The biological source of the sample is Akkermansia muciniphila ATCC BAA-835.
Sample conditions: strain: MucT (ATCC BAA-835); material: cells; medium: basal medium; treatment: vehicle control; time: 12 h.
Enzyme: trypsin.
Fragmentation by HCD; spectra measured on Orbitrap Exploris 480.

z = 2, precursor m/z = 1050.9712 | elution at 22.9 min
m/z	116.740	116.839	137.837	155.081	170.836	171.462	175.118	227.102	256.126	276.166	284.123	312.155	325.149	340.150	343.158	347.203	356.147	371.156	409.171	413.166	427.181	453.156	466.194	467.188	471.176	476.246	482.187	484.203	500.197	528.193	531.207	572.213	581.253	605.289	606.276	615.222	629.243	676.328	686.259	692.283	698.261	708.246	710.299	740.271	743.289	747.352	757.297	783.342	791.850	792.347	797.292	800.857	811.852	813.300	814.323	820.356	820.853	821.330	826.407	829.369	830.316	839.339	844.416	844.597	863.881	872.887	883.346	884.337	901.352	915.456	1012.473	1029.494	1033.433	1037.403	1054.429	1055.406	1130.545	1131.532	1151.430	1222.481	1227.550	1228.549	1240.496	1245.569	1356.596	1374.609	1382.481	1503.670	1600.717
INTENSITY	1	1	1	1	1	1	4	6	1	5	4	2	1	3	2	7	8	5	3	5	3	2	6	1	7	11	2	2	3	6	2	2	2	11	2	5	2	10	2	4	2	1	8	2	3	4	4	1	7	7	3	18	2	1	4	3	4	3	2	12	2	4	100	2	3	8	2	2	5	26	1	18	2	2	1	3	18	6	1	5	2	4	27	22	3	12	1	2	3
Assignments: 844.416 -> y8, 1240.496 -> b12-NH3, 915.456 -> y9, 1245.569 -> y12, 800.857 -> y15^2, 1029.494 -> y10, 1130.545 -> y11, 1374.609 -> y13, 829.369 -> y16^2, 476.246 -> y4, 605.289 -> y5, 676.328 -> y6, 356.147 -> PEE internal, 710.299 -> b7-NH3, 872.887 -> y17^2, 347.203 -> y3, 792.347 -> y15-NH3^2, 791.850 -> y15-H2O^2, 227.102 -> PE internal, 371.156 -> SGPE internal, 276.166 -> y2, 413.166 -> GPEE internal, 839.339 -> b8-NH3, 284.123 -> GPE internal, 175.118 -> y1, 820.853 -> y16-NH3^2, 1228.549 -> y12-NH3, 820.356 -> y16-H2O^2, 1055.406 -> b10-NH3, 427.181 -> b4-NH3, 863.881 -> y17-H2O^2, 340.150 -> b3-NH3, 1356.596 -> y13-H2O, 1600.717 -> y15, 1227.550 -> y12-H2O, 484.203 -> b5-NH3, 826.407 -> y8-H2O, 686.259 -> PEEDTN internal, 1503.670 -> y14, 581.253 -> b6-NH3, 1012.473 -> y10-NH3, 1054.429 -> b10-H2O, 155.081 -> GP internal
Leading candidate: QDISGPEEDTNAPAAEEATR
Probability: 0.99
Mods: none; Formula: C84H133N25O38; Precursor mass error: +1.7 ppm; Share of listed intensity explained: 78%; Bonds covered: 16 of 19; Protein match: Lipoprotein (Amuc_0524, B2UNZ2); Protein positions: 20-39; Peptide ends: one end was not made by the enzyme; Order taken from the database: Q1-I3, P13-A14